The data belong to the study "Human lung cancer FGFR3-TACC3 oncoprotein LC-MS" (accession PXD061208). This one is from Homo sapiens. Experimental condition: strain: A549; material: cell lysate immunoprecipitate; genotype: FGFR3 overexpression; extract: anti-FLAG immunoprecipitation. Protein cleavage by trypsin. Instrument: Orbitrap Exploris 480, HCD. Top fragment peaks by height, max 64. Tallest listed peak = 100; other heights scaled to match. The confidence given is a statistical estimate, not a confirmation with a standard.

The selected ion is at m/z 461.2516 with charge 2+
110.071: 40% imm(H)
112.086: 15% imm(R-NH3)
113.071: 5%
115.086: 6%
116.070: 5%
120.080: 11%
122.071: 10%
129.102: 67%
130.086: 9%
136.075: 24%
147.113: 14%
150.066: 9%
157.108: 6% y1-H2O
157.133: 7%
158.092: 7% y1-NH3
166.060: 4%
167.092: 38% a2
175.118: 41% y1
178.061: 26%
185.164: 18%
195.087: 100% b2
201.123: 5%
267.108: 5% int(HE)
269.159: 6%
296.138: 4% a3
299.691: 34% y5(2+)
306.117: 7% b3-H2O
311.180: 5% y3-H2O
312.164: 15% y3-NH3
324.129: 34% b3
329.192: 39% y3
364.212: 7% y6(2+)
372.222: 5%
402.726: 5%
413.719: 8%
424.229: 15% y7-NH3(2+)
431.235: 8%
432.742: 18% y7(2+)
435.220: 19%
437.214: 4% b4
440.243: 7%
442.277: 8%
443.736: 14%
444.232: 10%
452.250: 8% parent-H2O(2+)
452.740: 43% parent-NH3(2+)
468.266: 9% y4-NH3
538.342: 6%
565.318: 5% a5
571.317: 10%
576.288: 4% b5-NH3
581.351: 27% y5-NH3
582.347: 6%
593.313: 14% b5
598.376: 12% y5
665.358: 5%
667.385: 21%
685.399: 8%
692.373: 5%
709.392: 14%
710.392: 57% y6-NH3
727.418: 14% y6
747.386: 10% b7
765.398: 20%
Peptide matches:
1. GHELRPGR - 99%
Modified residues: none | Explained intensity: 61% | Bond coverage: 6 of 7 | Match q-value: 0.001 | Neutral mass: 920.489 Da | Order not fixed by the main ion series: P6-G7